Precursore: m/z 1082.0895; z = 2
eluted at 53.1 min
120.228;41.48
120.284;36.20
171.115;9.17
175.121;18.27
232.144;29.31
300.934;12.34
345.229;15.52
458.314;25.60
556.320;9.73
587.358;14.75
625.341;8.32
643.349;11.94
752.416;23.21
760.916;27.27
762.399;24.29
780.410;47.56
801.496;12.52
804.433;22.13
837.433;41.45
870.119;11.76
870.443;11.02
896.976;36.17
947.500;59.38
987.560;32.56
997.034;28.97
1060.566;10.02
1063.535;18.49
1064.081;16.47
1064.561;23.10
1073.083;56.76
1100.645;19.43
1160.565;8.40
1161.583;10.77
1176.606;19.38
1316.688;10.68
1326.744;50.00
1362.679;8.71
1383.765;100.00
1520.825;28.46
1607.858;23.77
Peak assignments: 175.121 (y1 +R); 232.144 (y2 +G); 345.229 (y3 +L); 458.314 (y4 +L); 587.358 (y5 +E); 801.496 (y7 +TI); 987.560 (y9 +GE); 1100.645 (y10 +L); 1326.744 (y12 +PE); 1383.765 (y13 +G); 1520.825 (y14 +H); 760.916 (y14++); 1607.858 (y15 +S); 804.433 (y15++); 896.976 (y17++ +GQ); 947.500 (y18++ +T); 997.034 (y19++ +V); 171.115 (b2 +VA); 556.320 (b6); 643.349 (b7 +S); 780.410 (b8 +H); 837.433 (b9 +G); 1063.535 (b11 +PE); 1176.606 (b12 +L); 1362.679 (b14 +GE); 625.341 (b7-H2O); 762.399 (b8-H2O); 752.416 (a8); 1073.083 (p-H2O++)
Candidate: VAVTGQSHGPELGETIELLGR
Est. probability: 99%
Next best: none found
Chemical formula: C93H155N27O32
Theoretical neutral mass: 2162.1331 Da
Cleavages seen: 15 of 20
Residues the ladder does not order: V1-A2, G5-Q6, P10-E11, G13-E14, T15-I16

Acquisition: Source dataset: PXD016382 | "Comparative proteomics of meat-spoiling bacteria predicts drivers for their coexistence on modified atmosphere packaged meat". Enzymatic digestion was performed using trypsin. Instrument = Q Exactive HF-X; fragmentation = HCD.